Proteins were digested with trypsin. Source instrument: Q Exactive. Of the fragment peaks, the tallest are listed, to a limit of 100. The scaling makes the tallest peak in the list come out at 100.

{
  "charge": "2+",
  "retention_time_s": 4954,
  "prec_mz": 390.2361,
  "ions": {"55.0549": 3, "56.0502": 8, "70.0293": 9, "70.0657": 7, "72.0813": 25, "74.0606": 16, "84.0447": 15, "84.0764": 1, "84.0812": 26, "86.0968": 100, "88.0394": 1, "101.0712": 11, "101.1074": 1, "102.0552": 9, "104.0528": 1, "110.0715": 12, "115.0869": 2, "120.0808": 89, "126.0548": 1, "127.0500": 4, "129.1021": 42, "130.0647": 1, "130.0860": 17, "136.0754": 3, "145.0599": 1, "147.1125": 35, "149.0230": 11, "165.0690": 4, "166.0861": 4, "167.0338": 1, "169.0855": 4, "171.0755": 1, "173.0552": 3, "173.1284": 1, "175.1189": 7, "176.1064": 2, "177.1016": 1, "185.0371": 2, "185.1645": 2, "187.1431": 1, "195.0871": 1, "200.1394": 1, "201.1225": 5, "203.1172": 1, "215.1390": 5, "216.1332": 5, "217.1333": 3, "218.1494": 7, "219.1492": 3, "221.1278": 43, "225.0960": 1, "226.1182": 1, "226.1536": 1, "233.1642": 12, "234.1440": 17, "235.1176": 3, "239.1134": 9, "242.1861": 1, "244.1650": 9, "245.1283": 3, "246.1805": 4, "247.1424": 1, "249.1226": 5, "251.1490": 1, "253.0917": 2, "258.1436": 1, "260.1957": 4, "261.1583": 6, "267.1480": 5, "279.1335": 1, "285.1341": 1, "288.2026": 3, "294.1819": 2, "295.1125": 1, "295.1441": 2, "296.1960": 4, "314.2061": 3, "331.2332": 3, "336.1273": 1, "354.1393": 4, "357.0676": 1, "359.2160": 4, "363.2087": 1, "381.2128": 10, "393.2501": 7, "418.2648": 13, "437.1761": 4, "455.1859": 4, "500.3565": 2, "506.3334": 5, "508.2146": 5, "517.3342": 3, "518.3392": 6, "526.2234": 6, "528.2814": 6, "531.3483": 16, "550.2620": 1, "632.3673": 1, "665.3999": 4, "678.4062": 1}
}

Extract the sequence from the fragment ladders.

Given a precursor m/z of 390.2361 and a charge of 2+, the neutral mass equals 778.458 Da.

The y-ion series, read from the C-terminus, with a start of 19.018 (water plus a proton):
y1 147.1125: +128.0947 = K
y2 218.1494: +71.0369 = A
y3 331.2332: +113.0838 = L/I
y4 418.2648: +87.0316 = S
y5 531.3483: +113.0835 = L/I
MH+ minus the last y ion: 248.12 = a gap (could be F + T, in either order)

Combined: [248.12]LSLAK. These steps give only the mass of each gap. Mass does not tell L from I, so L stands for either.

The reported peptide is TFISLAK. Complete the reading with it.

TF accounts for the 248.12 gap (calc. 248.116).
Peptide mass: 778.459 Da (calculated).

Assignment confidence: 99%
Assigned peaks:
86.10: Imm-L/I
120.08: Imm-F
221.13: a2+
129.10: y1-H2O+
147.11: y1+
84.08: Imm-K-NH3
130.09: y1-NH3+
531.35: y5+
74.06: a1+
418.26: y4+
233.16: internal FI-CO
218.15: y2+
261.16: internal FI
249.12: b2+
201.12: y2-NH3+
314.21: y3-NH3+
331.23: y3+
200.14: y2-H2O+
101.11: Imm-K